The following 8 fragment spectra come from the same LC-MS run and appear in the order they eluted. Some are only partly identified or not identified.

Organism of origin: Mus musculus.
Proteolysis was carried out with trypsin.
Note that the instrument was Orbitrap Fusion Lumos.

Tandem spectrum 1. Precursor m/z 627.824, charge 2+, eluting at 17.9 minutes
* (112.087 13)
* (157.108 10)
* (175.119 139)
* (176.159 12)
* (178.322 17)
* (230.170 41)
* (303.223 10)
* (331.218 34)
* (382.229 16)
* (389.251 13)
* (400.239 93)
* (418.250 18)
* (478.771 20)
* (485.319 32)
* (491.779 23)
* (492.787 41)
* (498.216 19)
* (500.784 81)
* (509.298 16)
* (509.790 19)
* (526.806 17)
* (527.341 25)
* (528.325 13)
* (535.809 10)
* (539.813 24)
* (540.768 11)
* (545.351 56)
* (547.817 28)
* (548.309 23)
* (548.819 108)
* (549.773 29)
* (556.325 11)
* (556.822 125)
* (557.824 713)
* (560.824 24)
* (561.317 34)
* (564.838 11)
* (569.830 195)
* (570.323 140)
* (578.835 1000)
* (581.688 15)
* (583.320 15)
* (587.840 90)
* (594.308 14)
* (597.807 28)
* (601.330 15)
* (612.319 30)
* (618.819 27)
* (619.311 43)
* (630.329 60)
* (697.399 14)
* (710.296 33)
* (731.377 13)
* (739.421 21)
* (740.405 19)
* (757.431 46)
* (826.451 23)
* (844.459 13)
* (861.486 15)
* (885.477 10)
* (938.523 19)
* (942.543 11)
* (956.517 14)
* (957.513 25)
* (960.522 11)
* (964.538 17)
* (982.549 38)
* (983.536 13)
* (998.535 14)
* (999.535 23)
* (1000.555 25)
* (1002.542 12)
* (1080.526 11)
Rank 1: [TMT6plex]-TS[Phospho]PDTLRR (85%) or [TMT6plex]-T[Phospho]SPDTLRR (15%)
The peaks do not settle the modification site.
Peak assignments (first sequence): y1 (175.119), y4 (545.351), y6 (757.431), b1 (331.218), b2 (498.216), b4 (710.296), b7 (1080.526), b7²⁺ (540.768), y1-H2O (157.108), y4-H2O (527.341), y4-NH3 (528.325), y6-H2O (739.421), y6-NH3 (740.405), b2-H3PO4 (400.239), b4-H3PO4 (612.319), b6-H3PO4 (826.451), b7-H3PO4 (982.549), b7-H3PO4²⁺ (491.779), a1 (303.223), precursor-H3PO4²⁺ (578.835), precursor-H2O²⁺ (618.819), precursor-NH3²⁺ (619.311), internal-PDTLR (583.320), R-NH3 immonium (112.087), intact tag (230.170)

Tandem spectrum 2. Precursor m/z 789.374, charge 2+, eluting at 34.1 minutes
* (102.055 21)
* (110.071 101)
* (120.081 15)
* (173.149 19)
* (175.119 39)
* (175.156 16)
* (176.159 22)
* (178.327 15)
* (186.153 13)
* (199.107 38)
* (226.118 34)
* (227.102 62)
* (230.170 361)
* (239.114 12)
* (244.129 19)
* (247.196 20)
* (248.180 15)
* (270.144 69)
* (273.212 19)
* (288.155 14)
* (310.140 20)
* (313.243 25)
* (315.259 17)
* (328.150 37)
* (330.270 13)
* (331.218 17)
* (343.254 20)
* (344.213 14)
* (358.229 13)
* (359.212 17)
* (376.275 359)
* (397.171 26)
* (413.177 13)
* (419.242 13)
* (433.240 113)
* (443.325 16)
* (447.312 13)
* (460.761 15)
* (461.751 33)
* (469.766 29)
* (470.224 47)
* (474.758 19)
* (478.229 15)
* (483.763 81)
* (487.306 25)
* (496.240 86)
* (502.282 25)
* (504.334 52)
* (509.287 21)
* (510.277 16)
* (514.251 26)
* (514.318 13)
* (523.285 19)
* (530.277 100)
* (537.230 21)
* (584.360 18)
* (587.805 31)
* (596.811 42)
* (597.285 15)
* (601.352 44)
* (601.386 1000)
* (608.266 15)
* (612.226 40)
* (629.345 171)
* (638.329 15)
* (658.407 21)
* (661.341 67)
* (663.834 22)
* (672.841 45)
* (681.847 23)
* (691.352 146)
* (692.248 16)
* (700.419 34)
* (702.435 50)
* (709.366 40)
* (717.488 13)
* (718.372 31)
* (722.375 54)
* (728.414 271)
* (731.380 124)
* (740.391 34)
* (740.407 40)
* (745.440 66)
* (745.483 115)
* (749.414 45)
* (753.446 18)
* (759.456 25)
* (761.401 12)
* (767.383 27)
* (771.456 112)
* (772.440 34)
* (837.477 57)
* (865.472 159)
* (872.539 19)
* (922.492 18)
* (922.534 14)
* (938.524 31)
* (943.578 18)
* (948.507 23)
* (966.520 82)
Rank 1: [TMT6plex]-NGEVVHTPET[Phospho]SV (80%) or [TMT6plex]-NGEVVHTPETS[Phospho]V (15%)
The peaks do not settle the modification site.
Peak assignments (first sequence): y5 (612.226), b1 (344.213), b3 (530.277), b4 (629.345), b5 (728.414), b6 (865.472), b6²⁺ (433.240), b7 (966.520), b7²⁺ (483.763), b9²⁺ (596.811), y3-H3PO4 (288.155), y5-H3PO4 (514.251), b7-H2O (948.507), b7-H2O²⁺ (474.758), b8-H2O²⁺ (523.285), b9-H2O²⁺ (587.805), b10-H3PO4²⁺ (638.329), b11-H3PO4²⁺ (681.847), a3 (502.282), a4 (601.352), a5 (700.419), a6 (837.477), a7 (938.524), precursor-H3PO4²⁺ (740.391), internal-TPE-H2O (310.140), internal-TPE (328.150), E immonium (102.055), H immonium (110.071), intact tag (230.170)

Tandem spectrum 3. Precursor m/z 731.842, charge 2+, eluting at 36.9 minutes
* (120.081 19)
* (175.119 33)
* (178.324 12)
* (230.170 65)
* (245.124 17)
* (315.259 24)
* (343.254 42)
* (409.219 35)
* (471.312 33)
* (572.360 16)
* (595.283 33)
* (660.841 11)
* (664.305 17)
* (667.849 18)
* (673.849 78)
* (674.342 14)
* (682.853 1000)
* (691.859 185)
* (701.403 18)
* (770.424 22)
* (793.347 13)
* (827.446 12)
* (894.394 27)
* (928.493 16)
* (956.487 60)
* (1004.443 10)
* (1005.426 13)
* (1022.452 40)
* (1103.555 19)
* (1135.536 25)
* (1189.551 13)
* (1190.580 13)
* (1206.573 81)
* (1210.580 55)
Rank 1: [TMT6plex]-LQTES[Phospho]GEFSR (99%)
Peak assignments: y1 (175.119), y3 (409.219), y5 (595.283), b1 (343.254), b2 (471.312), b3 (572.360), b4 (701.403), y2-NH3 (245.124), y6-H3PO4 (664.305), y7-H3PO4 (793.347), y8-H3PO4 (894.394), y9-H3PO4 (1022.452), b5-H3PO4 (770.424), b6-H3PO4 (827.446), b7-H3PO4 (956.487), b8-H3PO4 (1103.555), b9-H3PO4 (1190.580), a1 (315.259), precursor-H3PO4²⁺ (682.853), F immonium (120.081), intact tag (230.170)

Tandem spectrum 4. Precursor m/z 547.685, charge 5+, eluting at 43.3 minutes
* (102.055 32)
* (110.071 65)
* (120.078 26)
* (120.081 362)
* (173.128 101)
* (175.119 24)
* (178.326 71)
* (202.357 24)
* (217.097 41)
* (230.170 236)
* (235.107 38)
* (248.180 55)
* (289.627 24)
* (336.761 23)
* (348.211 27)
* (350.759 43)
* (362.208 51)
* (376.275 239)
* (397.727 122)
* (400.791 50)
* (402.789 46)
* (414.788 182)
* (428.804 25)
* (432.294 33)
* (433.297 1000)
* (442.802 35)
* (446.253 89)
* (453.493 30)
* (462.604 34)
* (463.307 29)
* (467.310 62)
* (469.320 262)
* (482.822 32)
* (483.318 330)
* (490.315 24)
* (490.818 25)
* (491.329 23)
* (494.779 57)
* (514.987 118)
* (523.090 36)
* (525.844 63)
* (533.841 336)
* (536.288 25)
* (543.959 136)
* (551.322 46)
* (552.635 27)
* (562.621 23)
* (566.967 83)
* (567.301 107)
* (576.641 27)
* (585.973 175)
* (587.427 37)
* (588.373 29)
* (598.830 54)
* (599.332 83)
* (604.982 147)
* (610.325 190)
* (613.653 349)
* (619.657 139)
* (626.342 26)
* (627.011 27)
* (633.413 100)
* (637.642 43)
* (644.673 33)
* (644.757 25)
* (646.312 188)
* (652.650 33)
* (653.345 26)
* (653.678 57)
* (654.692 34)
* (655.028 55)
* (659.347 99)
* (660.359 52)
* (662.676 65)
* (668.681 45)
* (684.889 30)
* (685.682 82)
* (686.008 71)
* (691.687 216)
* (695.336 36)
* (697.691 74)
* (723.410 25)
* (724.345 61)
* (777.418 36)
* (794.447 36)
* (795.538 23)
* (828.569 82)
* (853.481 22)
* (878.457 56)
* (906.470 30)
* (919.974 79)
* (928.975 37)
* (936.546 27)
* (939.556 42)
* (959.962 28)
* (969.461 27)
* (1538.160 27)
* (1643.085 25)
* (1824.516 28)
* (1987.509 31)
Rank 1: [TMT6plex]-HRAEAPPLQREDS[Phospho]GTFSLGK[TMT6plex] (90%) or [TMT6plex]-HRAEAPPLQREDSGT[Phospho]FSLGK[TMT6plex] (5%)
The peaks do not settle the modification site.
Peak assignments (first sequence): y1 (376.275), y2 (433.297), y4 (633.413), b4 (723.410), b4²⁺ (362.208), b5 (794.447), b5²⁺ (397.727), b6²⁺ (446.253), b7²⁺ (494.779), b8²⁺ (551.322), b10³⁺ (462.604), b12³⁺ (543.959), b5-NH3 (777.418), b10-NH3²⁺ (684.889), b14-H3PO4²⁺ (878.457), b15-H3PO4²⁺ (928.975), b15-NH3²⁺ (969.461), E immonium (102.055), H immonium (110.071), F immonium (120.081), intact tag (230.170)

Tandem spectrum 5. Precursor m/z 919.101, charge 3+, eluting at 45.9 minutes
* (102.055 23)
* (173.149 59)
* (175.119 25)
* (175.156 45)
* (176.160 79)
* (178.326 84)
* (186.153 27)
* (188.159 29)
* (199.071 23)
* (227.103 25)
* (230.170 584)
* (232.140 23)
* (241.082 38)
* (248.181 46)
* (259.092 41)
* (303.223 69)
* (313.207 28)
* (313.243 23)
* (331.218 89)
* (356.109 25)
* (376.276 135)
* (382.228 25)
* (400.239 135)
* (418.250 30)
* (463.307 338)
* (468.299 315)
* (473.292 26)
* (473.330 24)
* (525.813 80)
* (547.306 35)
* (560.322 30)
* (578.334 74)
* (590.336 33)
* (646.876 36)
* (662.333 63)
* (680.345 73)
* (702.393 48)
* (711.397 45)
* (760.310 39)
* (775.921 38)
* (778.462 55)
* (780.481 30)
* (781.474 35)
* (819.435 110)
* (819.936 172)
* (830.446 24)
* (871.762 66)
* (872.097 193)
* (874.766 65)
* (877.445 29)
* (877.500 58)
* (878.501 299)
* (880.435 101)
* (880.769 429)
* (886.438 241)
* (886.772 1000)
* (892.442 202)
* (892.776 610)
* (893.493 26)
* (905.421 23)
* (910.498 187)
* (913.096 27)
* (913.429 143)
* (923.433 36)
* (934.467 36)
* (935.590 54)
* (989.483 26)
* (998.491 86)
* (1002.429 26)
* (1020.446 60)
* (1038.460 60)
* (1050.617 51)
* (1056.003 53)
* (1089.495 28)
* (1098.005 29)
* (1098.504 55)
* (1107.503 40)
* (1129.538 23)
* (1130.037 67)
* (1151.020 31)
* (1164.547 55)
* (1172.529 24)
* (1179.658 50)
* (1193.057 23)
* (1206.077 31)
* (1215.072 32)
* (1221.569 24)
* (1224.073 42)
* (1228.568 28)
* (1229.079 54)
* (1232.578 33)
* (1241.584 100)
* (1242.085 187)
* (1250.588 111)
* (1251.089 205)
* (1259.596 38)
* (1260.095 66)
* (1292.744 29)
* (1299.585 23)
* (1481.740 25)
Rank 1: [TMT6plex]-TS[Phospho]FDENDSEELEDK[TMT6plex]DSK[TMT6plex] (55%) or [TMT6plex]-TSFDENDS[Phospho]EELEDK[TMT6plex]DSK[TMT6plex] (40%)
The peaks do not settle the modification site.
Peak assignments (first sequence): y1 (376.276), y2 (463.307), y3 (578.334), y4 (935.590), y4²⁺ (468.299), y5 (1050.617), y5²⁺ (525.813), y6 (1179.658), y6²⁺ (590.336), y7 (1292.744), y7²⁺ (646.876), y8²⁺ (711.397), y9²⁺ (775.921), y10²⁺ (819.435), y13²⁺ (998.491), y14²⁺ (1056.003), y15²⁺ (1129.538), b1 (331.218), b4 (760.310), y3-H2O (560.322), y8-H2O²⁺ (702.393), y13-H2O²⁺ (989.483), b2-H3PO4 (400.239), b3-H3PO4 (547.306), b4-H3PO4 (662.333), b6-H3PO4 (905.421), b7-H3PO4 (1020.446), b15-H3PO4²⁺ (1098.005), a1 (303.223), precursor-H3PO4³⁺ (886.438), precursor-H2O³⁺ (913.096), precursor-NH3³⁺ (913.429), E immonium (102.055), intact tag (230.170), y10²⁺ M+1 (819.936), b15-H3PO4²⁺ M+1 (1098.504)

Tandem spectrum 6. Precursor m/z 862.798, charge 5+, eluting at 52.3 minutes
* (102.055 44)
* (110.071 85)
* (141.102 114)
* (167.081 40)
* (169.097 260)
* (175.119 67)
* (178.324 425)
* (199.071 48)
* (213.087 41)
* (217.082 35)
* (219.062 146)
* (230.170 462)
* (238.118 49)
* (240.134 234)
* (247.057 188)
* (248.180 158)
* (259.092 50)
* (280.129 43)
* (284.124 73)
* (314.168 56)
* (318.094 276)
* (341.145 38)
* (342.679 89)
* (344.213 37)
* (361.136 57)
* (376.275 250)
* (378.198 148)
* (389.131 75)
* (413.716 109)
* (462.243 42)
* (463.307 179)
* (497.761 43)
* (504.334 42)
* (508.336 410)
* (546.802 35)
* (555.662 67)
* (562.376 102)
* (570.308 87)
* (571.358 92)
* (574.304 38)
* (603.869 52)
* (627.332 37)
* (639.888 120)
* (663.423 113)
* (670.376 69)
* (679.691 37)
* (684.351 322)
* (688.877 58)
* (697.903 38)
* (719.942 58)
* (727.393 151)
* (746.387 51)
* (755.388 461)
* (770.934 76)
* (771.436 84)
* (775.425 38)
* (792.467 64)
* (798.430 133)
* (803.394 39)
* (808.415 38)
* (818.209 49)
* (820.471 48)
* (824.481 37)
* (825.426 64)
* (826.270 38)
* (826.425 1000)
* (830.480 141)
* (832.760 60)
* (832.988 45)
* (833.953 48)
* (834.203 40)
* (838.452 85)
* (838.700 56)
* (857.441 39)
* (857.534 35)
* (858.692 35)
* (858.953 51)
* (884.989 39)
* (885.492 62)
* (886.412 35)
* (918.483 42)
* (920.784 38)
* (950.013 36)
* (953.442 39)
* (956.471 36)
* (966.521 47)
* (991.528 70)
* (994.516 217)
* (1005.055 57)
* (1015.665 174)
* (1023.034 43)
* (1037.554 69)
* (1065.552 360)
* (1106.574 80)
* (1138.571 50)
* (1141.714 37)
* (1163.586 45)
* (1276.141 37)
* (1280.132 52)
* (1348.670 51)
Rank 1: [TMT6plex]-GGPEGGAAPAAPC[Methylthio]AAGSGPADTEM[Oxidation]EEVFDHGS[Phospho]PGK[TMT6plex]QK[TMT6plex] (99%)
Peak assignments: y1 (376.275), y2 (504.334), y5 (1015.665), y5²⁺ (508.336), y8²⁺ (688.877), y9²⁺ (746.387), b2 (344.213), b4 (570.308), b5 (627.332), b6 (684.351), b7 (755.388), b8 (826.425), b10 (994.516), b11 (1065.552), y7-H3PO4 (1141.714), y7-H3PO4²⁺ (571.358), y8-H3PO4²⁺ (639.888), y10-H3PO4²⁺ (770.934), y11-H3PO4²⁺ (820.471), y12-H3PO4²⁺ (884.989), y14-H3PO4²⁺ (1023.034), b8-H2O (808.415), a7 (727.393), a8 (798.430), a10 (966.521), a11 (1037.554), internal-AAP (240.134), internal-GPE (284.124), internal-APC[Methylthio] (318.094), internal-GPEG (341.145), internal-AAPC[Methylthio] (389.131), E immonium (102.055), H immonium (110.071), intact tag (230.170), y10-H3PO4²⁺ M+1 (771.436), y12-H3PO4²⁺ M+1 (885.492)

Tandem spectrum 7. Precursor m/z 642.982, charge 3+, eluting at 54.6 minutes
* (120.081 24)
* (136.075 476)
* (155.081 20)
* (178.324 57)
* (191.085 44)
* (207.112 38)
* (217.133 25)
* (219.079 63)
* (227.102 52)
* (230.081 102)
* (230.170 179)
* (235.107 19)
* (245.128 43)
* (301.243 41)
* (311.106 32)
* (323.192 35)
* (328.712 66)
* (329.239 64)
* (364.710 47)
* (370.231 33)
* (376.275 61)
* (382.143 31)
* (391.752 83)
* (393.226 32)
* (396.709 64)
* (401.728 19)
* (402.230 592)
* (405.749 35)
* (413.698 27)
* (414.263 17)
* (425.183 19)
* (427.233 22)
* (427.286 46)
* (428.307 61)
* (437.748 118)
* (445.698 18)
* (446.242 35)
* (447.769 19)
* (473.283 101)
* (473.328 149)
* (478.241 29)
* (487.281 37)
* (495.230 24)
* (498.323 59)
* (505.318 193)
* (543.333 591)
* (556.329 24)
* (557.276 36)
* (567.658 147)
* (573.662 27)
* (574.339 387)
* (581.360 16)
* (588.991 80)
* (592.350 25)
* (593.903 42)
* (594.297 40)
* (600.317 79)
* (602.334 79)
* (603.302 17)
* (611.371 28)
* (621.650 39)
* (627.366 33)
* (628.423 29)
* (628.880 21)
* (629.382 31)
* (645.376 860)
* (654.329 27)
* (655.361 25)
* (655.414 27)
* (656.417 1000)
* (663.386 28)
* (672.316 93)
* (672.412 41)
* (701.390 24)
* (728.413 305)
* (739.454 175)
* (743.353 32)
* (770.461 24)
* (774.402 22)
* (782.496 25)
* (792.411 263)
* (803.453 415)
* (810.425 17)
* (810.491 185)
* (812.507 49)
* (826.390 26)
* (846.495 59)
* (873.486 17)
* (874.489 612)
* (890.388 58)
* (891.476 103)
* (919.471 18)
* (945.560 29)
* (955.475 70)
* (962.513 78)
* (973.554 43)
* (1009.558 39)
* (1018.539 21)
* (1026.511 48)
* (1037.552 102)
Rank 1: [TMT6plex]-VVDLM[Oxidation]AYM[Oxidation]AS[Phospho]K[TMT6plex]E (99%)
Peak assignments: y2 (505.318), y3 (672.316), y4 (743.353), y5 (890.388), y5²⁺ (445.698), b1 (329.239), b2 (428.307), b3 (543.333), b4 (656.417), b5 (803.453), b6 (874.489), b7 (1037.552), y3-H3PO4 (574.339), y4-H3PO4 (645.376), y4-H3PO4²⁺ (323.192), y5-H3PO4 (792.411), y5-CH4SO (826.390), y5-H3PO4²⁺ (396.709), y5-CH4SO²⁺ (413.698), y6-H3PO4 (955.475), y6-H3PO4²⁺ (478.241), y7-H3PO4 (1026.511), b5-CH4SO (739.454), b6-CH4SO (810.491), b7-CH4SO (973.554), a1 (301.243), a4 (628.423), a6 (846.495), a7 (1009.558), precursor-CH4SO³⁺ (621.650), internal-M[Oxidation]A-CO (191.085), internal-AY-CO (207.112), internal-M[Oxidation]A (219.079), internal-AY (235.107), internal-YM[Oxidation] (311.106), internal-M[Oxidation]AY (382.143), internal-LM[Oxidation]AY (495.230), Y immonium (136.075), intact tag (230.170)

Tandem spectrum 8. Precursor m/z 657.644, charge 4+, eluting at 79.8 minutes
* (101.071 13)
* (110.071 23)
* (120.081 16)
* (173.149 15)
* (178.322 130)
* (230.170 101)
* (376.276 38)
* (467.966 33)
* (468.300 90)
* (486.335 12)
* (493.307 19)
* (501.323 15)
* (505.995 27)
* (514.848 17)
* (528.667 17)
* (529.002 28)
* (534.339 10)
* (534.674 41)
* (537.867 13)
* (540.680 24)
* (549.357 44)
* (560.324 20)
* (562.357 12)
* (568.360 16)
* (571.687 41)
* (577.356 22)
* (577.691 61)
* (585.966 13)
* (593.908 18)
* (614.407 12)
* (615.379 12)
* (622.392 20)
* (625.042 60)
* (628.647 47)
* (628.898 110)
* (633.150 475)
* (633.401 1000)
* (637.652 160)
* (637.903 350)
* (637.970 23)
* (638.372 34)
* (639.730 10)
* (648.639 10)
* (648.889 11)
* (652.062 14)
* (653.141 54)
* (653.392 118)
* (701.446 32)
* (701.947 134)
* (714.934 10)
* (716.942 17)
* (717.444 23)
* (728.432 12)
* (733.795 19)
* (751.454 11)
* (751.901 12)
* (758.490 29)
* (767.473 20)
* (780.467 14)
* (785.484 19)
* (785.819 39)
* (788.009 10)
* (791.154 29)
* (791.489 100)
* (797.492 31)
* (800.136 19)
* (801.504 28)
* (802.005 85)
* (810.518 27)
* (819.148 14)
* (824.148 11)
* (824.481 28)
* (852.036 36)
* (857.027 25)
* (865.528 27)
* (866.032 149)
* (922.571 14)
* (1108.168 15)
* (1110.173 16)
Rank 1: [TMT6plex]-TGLIK[TMT6plex]GS[Phospho]GTAEVELK[TMT6plex]K[TMT6plex] (98%)
Peak assignments: y1 (376.276), y5²⁺ (537.867), y7²⁺ (637.903), y9²⁺ (716.942), b3 (501.323), b4 (614.407), b5²⁺ (486.335), b6²⁺ (514.848), y7-H2O²⁺ (628.898), y10-H3PO4²⁺ (751.454), b7-H3PO4²⁺ (549.357), b11-H3PO4²⁺ (728.432), precursor-H3PO4⁴⁺ (633.150), precursor-H2O⁴⁺ (653.141), precursor-NH3⁴⁺ (653.392), intact tag (230.170), precursor-H3PO4⁴⁺ M+1 (633.401), y9²⁺ M+1 (717.444)